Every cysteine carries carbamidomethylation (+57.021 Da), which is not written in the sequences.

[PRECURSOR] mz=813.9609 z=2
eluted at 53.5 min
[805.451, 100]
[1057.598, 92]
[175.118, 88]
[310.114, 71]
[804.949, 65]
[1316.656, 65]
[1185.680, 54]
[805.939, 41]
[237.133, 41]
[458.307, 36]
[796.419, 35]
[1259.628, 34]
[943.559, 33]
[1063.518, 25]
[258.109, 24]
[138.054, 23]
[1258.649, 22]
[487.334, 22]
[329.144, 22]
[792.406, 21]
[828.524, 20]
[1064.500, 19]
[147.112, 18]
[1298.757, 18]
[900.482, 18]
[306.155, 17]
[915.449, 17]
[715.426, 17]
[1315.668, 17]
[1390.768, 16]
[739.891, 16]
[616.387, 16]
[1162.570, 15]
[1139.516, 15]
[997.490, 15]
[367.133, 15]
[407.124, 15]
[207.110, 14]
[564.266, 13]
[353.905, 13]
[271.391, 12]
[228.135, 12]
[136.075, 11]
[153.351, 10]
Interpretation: QEALKNDLVEALKR
Probability: 0.99
Other candidates: none
PTMs: none
Molecular formula: C70H123N21O23
Theoretical neutral mass: 1625.9101 Da
Mass error: -1.7 ppm
Share of listed intensity explained: 43%
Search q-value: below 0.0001
From protein: F-actin-capping protein subunit beta (CAPZB, P47756)
Neutral mass: 1625.907 Da
Residues the ladder does not order: Q1-E2, L8-V9, A11-K13
What each peak is:
| m/z | ion |
|---|---|
| 175.118 | y1 |
| 258.109 | b2 |
| 329.144 | b3 |
| 487.334 | y4 |
| 616.387 | y5 |
| 804.949 | precursor-H2O++ |
| 805.451 | precursor-NH3++ |
| 828.524 | y7 |
| 943.559 | y8 |
| 1057.598 | y9 |
| 1185.680 | y10 |
| 1298.757 | y11 |

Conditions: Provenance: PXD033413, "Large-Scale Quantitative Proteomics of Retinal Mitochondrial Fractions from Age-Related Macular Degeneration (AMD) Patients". The sample originates from Homo sapiens. Recorded for this sample: material: retinal pigment epithelium, organelle-enriched fraction; clinical group: early AMD (Minnesota Grading System stage 2). The protease used was trypsin. For these measurements the instrument was Orbitrap Fusion Lumos.